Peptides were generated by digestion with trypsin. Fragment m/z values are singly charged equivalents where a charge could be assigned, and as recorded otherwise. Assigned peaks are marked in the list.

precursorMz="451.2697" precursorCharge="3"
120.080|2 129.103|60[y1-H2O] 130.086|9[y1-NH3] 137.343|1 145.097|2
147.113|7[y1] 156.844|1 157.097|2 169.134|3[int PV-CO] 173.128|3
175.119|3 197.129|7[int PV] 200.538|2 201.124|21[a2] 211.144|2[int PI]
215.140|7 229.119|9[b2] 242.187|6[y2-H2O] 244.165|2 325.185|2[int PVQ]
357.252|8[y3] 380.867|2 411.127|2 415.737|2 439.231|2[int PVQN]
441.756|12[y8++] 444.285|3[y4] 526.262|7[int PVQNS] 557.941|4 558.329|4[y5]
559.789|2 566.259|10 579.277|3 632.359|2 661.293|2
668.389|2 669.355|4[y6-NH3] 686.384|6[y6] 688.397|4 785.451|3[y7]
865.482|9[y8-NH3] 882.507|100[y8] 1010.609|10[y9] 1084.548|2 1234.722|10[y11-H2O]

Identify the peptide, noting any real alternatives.
* VELKPVQNSPIK (99%)

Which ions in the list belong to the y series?
y1, y3, y4, y5, y6, y7, y8 and y9.